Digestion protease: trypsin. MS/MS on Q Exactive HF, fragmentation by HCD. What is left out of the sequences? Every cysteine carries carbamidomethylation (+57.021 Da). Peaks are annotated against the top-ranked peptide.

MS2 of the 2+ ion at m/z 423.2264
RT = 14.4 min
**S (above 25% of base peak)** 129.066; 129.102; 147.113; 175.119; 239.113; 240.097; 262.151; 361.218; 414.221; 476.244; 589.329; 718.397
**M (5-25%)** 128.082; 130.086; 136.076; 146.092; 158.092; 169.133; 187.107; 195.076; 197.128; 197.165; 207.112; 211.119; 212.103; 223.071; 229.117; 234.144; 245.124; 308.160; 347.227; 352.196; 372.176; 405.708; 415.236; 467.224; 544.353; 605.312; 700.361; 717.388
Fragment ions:
158.092 y1-NH3
175.119 y1
187.107 internal VS
229.117 internal LD
239.113 b2-H2O
240.097 b2-NH3
245.124 y2-NH3
262.151 y2
352.196 b3-H2O
361.218 y3
414.221 p-H2O^2+
467.224 b4-H2O
476.244 y4
589.329 y5
700.361 y6-NH3
717.388 y6
Ranked matches:
  QQLDVSR, very high, 99%
PTMs: none; Matched intensity: 56%; Backbone bonds with an ion: 6 of 6; Precursor neutral mass: 844.438 Da